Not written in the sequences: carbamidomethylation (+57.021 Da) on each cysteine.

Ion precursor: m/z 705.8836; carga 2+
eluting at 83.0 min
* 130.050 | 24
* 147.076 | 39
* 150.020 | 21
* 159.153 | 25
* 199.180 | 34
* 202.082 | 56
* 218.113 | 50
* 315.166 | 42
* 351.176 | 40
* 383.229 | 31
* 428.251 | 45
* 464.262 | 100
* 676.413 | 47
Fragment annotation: 464.262 b4; 218.113 y2; 676.413 b6; 351.176 b3; 147.076 y1; 130.050 y1-17
Ranked matches:
1. NVHIIVSWMIAQ 90%
Modified residues: none | Elemental formula: C65H103N17O16S | Calculated mass: 1409.7489 Da | Error: +2.6 ppm | Bonds covered: 5 of 11 | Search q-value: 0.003 | Protein match: ADP/ATP translocase 1 (Slc25a4, P48962) | Termini: one end was not made by the enzyme

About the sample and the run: The sample was sourced from Mus musculus. The sample: material: soleus muscle fiber sarcoplasm, laser-microdissected; extract: tryptic digest. Peptides were generated by digestion with trypsin. The spectra were recorded on Q Exactive.